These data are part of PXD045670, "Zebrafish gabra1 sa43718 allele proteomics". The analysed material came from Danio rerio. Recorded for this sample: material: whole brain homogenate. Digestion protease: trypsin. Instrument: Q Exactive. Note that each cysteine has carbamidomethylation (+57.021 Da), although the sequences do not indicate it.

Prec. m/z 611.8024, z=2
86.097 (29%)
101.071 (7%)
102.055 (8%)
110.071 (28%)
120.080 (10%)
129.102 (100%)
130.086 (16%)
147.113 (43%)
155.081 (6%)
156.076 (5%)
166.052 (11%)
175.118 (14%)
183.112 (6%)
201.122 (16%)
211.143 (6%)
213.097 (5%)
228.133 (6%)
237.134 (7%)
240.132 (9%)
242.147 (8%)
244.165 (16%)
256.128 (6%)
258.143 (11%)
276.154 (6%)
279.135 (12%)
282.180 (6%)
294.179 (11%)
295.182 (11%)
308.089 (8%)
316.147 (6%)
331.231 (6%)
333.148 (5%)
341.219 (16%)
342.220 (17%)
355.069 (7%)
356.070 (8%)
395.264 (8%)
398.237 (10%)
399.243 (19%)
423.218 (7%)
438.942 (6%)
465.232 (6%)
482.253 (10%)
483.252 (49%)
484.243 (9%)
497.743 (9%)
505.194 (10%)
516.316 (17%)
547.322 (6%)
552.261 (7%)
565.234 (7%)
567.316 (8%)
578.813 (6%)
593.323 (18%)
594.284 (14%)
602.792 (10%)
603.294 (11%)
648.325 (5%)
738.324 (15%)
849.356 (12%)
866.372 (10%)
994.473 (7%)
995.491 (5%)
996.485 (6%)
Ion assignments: [(101.071, "Imm-Q"), (102.055, "a1"), (120.080, "Imm-F"), (129.102, "y1-H2O"), (130.086, "y1-NH3"), (147.113, "y1"), (201.122, "a2"), (258.143, "y2-H2O"), (276.154, "y2"), (423.218, "y3"), (497.743, "y8++"), (552.261, "y4"), (602.792, "precursor-H2O++"), (603.294, "precursor-NH3++"), (738.324, "y6"), (849.356, "y7-NH3"), (866.372, "y7"), (994.473, "y8")]
First choice: EVKQGEEFEK [99%]
Modifications: none; Molecular formula: C53H83N13O20; Theoretical neutral mass: 1221.5877 Da; Matched intensity: 38%; Bonds covered: 7 of 9; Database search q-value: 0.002